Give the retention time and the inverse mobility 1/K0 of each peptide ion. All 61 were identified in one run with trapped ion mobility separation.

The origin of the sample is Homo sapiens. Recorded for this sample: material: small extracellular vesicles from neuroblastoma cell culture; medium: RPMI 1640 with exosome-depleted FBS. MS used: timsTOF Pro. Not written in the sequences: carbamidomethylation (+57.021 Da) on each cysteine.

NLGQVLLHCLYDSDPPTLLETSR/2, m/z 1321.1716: 52.6 min, 1/K0 1.379
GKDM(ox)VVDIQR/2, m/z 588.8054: 12.9 min, 1/K0 0.890
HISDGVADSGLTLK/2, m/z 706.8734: 23.3 min, 1/K0 0.988
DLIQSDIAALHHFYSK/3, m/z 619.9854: 42.9 min, 1/K0 0.856
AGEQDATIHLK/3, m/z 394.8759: 13.9 min, 1/K0 0.716
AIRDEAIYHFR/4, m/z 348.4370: 19.9 min, 1/K0 0.705
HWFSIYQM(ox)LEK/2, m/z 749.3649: 35.8 min, 1/K0 1.023
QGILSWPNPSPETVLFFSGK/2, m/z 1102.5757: 57.0 min, 1/K0 1.218
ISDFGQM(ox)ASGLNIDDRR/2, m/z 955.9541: 25.9 min, 1/K0 1.133
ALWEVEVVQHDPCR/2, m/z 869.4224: 32.3 min, 1/K0 1.116
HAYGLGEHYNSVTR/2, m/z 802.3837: 13.6 min, 1/K0 1.037
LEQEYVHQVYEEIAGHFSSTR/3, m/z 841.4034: 44.0 min, 1/K0 1.044
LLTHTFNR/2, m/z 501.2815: 13.6 min, 1/K0 0.863
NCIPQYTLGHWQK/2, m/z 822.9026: 27.2 min, 1/K0 1.089
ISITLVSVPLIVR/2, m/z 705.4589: 53.4 min, 1/K0 1.015
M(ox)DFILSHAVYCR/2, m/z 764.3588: 30.2 min, 1/K0 1.040
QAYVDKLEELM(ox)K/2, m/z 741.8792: 26.5 min, 1/K0 1.027
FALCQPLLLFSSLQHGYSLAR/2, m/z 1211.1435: 56.8 min, 1/K0 1.396
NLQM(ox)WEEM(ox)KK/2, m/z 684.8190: 14.5 min, 1/K0 0.964
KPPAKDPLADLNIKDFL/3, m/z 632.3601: 45.8 min, 1/K0 0.834
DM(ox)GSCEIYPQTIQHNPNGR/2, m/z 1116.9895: 20.3 min, 1/K0 1.170
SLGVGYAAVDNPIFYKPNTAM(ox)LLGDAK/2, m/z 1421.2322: 45.5 min, 1/K0 1.394
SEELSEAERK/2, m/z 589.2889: 9.7 min, 1/K0 0.889
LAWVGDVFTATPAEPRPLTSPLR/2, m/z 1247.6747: 47.3 min, 1/K0 1.391
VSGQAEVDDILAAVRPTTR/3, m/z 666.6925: 41.2 min, 1/K0 0.941
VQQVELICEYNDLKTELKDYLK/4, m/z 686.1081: 49.5 min, 1/K0 0.922
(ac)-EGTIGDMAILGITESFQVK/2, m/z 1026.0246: 54.3 min, 1/K0 1.198
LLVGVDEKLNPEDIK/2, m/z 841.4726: 33.6 min, 1/K0 1.130
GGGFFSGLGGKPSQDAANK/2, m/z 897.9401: 24.9 min, 1/K0 1.091
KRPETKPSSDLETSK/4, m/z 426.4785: 8.2 min, 1/K0 0.758
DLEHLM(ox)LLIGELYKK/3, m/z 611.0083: 49.2 min, 1/K0 0.885
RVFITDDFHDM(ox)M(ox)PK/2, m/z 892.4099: 21.7 min, 1/K0 1.098
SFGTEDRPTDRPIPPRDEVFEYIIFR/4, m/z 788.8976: 42.4 min, 1/K0 1.001
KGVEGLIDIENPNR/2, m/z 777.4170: 29.6 min, 1/K0 0.996
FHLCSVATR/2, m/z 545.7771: 17.6 min, 1/K0 0.876
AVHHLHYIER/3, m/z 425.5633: 9.5 min, 1/K0 0.754
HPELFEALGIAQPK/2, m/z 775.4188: 37.9 min, 1/K0 1.058
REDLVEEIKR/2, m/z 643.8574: 16.1 min, 1/K0 0.934
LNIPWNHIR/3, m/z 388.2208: 29.7 min, 1/K0 0.715
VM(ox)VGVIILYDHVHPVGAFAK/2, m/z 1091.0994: 40.8 min, 1/K0 1.323
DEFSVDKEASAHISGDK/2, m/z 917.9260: 17.1 min, 1/K0 1.119
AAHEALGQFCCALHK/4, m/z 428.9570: 20.7 min, 1/K0 0.744
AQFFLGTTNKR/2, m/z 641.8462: 20.6 min, 1/K0 0.943
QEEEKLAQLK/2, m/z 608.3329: 14.7 min, 1/K0 0.941
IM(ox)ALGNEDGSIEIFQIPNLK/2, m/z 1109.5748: 51.3 min, 1/K0 1.218
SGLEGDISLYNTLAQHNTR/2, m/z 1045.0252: 35.9 min, 1/K0 1.244
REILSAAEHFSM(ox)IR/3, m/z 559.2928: 24.9 min, 1/K0 0.874
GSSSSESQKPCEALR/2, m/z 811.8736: 10.2 min, 1/K0 1.051
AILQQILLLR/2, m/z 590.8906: 50.3 min, 1/K0 0.923
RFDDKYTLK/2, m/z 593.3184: 13.8 min, 1/K0 0.914
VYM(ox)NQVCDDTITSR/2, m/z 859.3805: 19.1 min, 1/K0 1.058
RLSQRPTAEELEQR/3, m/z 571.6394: 12.6 min, 1/K0 0.825
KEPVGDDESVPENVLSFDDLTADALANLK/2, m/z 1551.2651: 56.4 min, 1/K0 1.398
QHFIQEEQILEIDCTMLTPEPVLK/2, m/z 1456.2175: 51.5 min, 1/K0 1.379
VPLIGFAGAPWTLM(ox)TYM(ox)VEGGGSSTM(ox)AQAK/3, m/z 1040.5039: 52.8 min, 1/K0 1.219
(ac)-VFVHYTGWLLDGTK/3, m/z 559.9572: 52.9 min, 1/K0 0.849
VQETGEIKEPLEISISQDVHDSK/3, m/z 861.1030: 30.5 min, 1/K0 1.079
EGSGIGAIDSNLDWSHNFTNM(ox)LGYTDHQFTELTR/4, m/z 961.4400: 47.5 min, 1/K0 1.015
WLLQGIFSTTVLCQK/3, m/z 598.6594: 56.5 min, 1/K0 0.898
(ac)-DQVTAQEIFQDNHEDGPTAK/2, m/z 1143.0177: 30.7 min, 1/K0 1.244
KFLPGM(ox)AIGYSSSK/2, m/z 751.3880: 22.0 min, 1/K0 1.004